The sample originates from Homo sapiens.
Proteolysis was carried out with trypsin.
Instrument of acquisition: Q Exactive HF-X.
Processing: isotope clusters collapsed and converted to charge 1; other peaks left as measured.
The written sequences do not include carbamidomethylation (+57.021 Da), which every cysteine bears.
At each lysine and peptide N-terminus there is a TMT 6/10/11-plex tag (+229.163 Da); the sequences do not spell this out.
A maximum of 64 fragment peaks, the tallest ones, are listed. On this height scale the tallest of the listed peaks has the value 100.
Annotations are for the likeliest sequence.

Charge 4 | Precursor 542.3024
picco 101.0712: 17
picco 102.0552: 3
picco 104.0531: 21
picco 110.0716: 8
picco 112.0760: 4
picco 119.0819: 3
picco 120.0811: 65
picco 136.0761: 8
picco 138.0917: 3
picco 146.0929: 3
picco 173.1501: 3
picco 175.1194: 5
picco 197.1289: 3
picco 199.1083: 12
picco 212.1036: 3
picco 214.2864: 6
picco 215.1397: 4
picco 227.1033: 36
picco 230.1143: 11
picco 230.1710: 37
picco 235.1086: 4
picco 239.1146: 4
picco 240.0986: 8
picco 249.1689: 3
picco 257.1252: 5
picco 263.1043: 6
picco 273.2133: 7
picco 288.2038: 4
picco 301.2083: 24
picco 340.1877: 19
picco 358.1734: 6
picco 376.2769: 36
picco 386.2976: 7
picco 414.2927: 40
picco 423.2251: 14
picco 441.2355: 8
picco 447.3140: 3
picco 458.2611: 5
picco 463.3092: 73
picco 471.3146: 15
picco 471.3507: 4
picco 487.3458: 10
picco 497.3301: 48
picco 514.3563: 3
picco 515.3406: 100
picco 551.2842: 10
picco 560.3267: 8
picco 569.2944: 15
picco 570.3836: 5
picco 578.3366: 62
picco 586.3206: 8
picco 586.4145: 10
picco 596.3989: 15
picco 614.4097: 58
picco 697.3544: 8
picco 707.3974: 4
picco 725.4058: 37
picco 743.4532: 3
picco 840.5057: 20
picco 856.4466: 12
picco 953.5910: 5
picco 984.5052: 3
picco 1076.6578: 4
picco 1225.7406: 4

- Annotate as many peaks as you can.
  - y1, 376.2769
- y2, 463.3092
- y3, 578.3366
- y4, 725.4058
- y5, 856.4466
- y6, 984.5052
- b1, 301.2083
- b2, 414.2927
- b3, 515.3406
- b4, 614.4097
- b6, 840.5057
- b7, 953.5910
- y3-H2O, 560.3267
- y4-H2O, 707.3974
- b3-H2O, 497.3301
- b4-H2O, 596.3989
- a1, 273.2133
- a2, 386.2976
- a3, 487.3458
- a4, 586.4145
- internal-VP, 197.1289
- internal-PE-CO, 199.1083
- internal-TQ-H2O, 212.1036
- internal-LT, 215.1397
- internal-PE, 227.1033
- internal-TQ, 230.1143
- internal-FD-CO, 235.1086
- internal-QQ, 257.1252
- internal-FD, 263.1043
- internal-PEL, 340.1877
- internal-TQQ, 358.1734
- internal-PELT, 441.2355
- internal-PELTQ, 569.2944
- internal-PELTQQ, 697.3544
- Imm-Q, 101.0712
- Imm-E, 102.0552
- Imm-M, 104.0531
- Imm-F, 120.0811
- cleaved tag, 230.1710

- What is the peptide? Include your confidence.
  1) ALTVPELTQQMFDSK (prob. 99%)